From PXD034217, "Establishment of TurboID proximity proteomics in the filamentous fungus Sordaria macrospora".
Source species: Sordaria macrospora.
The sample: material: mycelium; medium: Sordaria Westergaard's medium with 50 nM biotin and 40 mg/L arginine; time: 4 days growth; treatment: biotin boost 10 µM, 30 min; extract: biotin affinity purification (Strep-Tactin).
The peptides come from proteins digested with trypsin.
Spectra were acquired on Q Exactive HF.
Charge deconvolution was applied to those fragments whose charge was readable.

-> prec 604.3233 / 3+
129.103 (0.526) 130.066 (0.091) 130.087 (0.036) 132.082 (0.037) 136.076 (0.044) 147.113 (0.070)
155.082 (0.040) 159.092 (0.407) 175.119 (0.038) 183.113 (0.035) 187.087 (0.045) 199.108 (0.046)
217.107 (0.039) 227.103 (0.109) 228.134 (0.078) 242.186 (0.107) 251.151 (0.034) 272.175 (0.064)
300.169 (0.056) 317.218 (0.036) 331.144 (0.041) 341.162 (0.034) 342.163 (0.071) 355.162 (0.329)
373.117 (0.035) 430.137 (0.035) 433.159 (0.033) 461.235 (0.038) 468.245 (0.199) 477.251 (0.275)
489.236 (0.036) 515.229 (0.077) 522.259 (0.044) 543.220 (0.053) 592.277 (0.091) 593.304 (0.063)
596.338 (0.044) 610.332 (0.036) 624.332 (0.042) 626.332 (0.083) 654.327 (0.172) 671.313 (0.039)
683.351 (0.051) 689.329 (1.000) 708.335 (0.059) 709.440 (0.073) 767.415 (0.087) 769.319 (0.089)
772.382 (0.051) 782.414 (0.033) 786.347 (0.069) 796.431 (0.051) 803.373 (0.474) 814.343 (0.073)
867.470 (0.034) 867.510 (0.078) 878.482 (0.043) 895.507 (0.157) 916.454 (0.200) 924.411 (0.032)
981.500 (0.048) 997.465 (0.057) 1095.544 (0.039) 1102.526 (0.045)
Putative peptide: LKPEQLWINPDC[Carbamidomethyl]GLK [very high, 99%]
Modifications: carbamidomethylation on C12; Calculated monoisotopic mass: 1809.9447 Da; Precursor mass error: +1.8 ppm; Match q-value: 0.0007; From protein: 5-methyltetrahydropteroyltriglutamate--homocysteine S-methyltransferase (SMACR_05345, A0A8S8ZWH3); Residues: 726-740; Organism: Sordaria macrospora; Specificity: one end was not made by the enzyme
Fragment annotation: 129.103 [y1-H2O], 130.087 [y1-NH3], 147.113 [y1], 159.092 [imm(W)], 199.108 [internal-PE-CO], 227.103 [internal-PE], 228.134 [internal-IN], 242.186 [b2], 272.175 [internal-LW-CO], 300.169 [internal-LW], 317.218 [y3], 331.144 [internal-C[Carbamidomethyl]GL], 355.162 [internal-PEQ], 373.117 [internal-PDC[Carbamidomethyl]], 430.137 [internal-PDC[Carbamidomethyl]G], 468.245 [internal-PEQL], 477.251 [y4], 543.220 [internal-PDC[Carbamidomethyl]GL], 592.277 [y5], 596.338 [b5], 654.327 [internal-PEQLW], 671.313 [y6-H2O], 689.329 [y6], 767.415 [internal-PEQLWI], 786.347 [y7-NH3], 803.373 [y7], 867.510 [a7], 878.482 [b7-NH3], 895.507 [b7], 916.454 [y8], 1102.526 [y9]